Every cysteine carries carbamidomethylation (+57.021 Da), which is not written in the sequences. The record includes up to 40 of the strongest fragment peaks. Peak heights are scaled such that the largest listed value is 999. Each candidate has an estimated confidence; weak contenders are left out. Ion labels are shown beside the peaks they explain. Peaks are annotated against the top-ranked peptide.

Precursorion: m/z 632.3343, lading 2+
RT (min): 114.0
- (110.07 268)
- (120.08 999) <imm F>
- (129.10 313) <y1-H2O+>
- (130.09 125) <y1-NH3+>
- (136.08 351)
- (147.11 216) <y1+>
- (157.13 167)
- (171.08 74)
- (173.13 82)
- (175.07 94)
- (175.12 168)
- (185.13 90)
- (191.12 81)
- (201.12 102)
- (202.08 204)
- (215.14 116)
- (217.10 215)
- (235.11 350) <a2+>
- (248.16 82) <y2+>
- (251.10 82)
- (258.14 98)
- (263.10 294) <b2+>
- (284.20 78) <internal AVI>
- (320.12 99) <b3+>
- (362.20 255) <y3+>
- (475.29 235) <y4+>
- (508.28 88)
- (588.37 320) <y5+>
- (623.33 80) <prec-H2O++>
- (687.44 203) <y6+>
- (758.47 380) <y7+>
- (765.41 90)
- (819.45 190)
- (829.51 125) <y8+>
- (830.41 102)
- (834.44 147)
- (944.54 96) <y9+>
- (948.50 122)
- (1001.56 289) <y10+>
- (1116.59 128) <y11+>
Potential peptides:
#1 FDGN(deam)AAVILNTK 0.99
Modifications: deamidation on N4; Monoisotopic mass: 1262.6507 Da; Explained intensity: 61%

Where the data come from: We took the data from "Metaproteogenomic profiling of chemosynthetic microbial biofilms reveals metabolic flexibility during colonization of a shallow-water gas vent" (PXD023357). The sample: organism: microbial mat metagenome (Epsilon- and Gammaproteobacteria); material: filamentous microbial biofilm; setting: shallow-water marine gas vent, about 3 m depth; extract: total protein, Laemmli buffer and urea, in-gel trypsin digest; method: label-free nanoLC-MS/MS, C18, Q Exactive HF, data-dependent acquisition. The proteins had been digested by trypsin.